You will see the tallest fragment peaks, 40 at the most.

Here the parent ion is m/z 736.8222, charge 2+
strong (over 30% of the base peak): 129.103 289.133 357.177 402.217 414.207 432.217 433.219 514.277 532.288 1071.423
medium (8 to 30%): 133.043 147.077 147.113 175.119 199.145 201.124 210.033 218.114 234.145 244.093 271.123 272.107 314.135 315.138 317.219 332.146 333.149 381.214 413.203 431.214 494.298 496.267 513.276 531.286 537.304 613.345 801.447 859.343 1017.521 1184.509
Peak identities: y1 at 147.113; y7 at 859.343; y9 at 1071.423; y10 at 1184.509; b2 at 289.133; b3 at 402.217; y1-H2O at 129.103; b2-H2O at 271.123; b2-NH3 at 272.107; a1 at 133.043
First choice: C(cam)KLPDC(cam)FC(cam)SGTK (90%)
Modified residues: carbamidomethylation on C1, carbamidomethylation on C6 and carbamidomethylation on C8
Elemental formula: C60H97N17O20S3
Precursor mass error: +2.8 ppm
Backbone bonds with an ion: 4 of 11
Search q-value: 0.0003
Order taken from the database: C1-K2, P4-D5, C6-T11

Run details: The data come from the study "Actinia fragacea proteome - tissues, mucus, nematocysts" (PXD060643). Species of origin: Actinia fragacea. Recorded for this sample: extract: SDT buffer protein extract, trypsin digest. The enzyme used for digestion was trypsin. MS2 spectra: HCD, acquired on Q Exactive HF.